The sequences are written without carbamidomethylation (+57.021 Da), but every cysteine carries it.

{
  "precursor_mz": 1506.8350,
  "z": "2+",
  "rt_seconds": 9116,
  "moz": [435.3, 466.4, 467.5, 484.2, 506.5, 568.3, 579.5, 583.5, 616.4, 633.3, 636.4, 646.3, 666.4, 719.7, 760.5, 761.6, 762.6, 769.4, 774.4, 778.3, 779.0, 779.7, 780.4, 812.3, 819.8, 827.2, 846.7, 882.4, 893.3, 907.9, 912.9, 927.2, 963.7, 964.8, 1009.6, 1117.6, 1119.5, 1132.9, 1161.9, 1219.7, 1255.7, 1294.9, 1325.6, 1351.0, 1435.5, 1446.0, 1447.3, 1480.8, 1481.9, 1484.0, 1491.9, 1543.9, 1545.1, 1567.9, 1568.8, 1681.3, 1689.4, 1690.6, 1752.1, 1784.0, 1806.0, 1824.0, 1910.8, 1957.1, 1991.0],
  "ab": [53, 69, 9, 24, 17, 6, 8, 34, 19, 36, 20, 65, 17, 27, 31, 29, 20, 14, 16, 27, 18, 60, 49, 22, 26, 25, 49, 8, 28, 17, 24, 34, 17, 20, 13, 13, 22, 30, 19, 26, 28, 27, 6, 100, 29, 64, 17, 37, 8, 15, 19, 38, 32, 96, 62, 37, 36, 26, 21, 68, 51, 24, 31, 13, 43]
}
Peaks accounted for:
646.3	y5
779.7	b8
846.7	y7
1009.6	y8
1117.6	y21++
1446.0	b15
1480.8	y13
1481.9	y13 M+1
1567.9	y14
1568.8	y14 M+1
1681.3	y15
1752.1	y16
ID: TLVPVLGVPVQSAALSGVDSLYSIVQM[Oxidation]PR, fairly high, 90%
Matched intensity: 26%; Bonds covered: 8 of 28; Protein's organism: Escherichia coli; Neutral mass: 3011.655 Da; Residues whose order the peaks leave open: T1-V8, P9-A13, G17-L21, S23-I24, V25-R29

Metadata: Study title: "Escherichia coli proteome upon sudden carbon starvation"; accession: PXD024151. Species sampled: Escherichia coli. Experimental condition: material: cells. Proteolytic enzyme: trypsin. Peptides were fragmented with CID and the spectra were recorded on LTQ Orbitrap Elite. Fragments were measured at unit resolution, so match them within 0.5 m/z.